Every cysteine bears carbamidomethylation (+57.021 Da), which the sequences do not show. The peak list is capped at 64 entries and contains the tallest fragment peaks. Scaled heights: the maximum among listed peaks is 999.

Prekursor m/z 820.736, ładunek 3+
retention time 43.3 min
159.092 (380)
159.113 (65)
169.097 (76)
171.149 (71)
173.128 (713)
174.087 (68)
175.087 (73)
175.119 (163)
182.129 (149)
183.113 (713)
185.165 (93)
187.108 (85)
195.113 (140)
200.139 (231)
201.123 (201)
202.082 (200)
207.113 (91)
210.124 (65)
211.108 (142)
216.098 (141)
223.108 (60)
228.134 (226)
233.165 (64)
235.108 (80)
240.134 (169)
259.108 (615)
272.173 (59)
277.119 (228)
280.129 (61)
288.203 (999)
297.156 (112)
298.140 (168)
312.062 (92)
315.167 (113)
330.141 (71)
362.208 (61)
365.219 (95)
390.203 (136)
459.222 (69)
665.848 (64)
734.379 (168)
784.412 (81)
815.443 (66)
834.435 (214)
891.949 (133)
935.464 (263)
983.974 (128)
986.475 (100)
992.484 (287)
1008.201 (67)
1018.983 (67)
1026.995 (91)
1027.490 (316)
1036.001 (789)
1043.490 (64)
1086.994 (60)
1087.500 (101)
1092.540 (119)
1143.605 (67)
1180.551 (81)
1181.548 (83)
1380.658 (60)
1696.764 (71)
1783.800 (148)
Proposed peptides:
* [Acetyl]-SFLSNSDTVHVEVCLRGNDLR (0.99)
Modifications: acetylation on the N-terminus
Intensity explained: 66%
Protein match: LD24646p (pch2, Q8SX76)
Organism: Drosophila melanogaster
Precursor neutral mass: 2459.186 Da
Order not shown by the fragments: S1-F2, T8-V9, V11-D19
Ions assigned: 175.12 is y1, 288.20 is y2, 665.85 is y11++, 734.38 is y12++, 834.44 is y14++, 891.95 is y15++, 935.46 is y16++, 992.48 is y17++, 1036.00 is y18++, 1092.54 is y19++, 277.12 is b2, 390.20 is b3, 1086.99 is b19++, 986.48 is y8-NH3, 983.97 is y17-NH3++, 1027.00 is y18-H2O++, 1027.49 is y18-NH3++, 259.11 is b2-H2O, 459.22 is b4-H2O, 362.21 is a3, 173.13 is int LS-CO, 174.09 is int SN-CO, 183.11 is int LS-H2O, 201.12 is int LS, 202.08 is int SN, 297.16 is int LSN-H2O, 315.17 is int LSN, 1087.50 is b19++ 13C

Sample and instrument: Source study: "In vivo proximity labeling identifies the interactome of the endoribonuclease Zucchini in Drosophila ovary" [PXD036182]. The sample originates from Drosophila melanogaster. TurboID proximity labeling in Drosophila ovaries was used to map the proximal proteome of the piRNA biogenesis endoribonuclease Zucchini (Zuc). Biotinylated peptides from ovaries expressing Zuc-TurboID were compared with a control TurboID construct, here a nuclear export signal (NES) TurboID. Sample details: material: ovary; genotype: transgenic Zucchini-TurboID; treatment: bait: Zucchini-TurboID; extract: streptavidin-enriched biotinylated peptides. Digestion protease: trypsin. Instrument = Orbitrap Eclipse; fragmentation = HCD.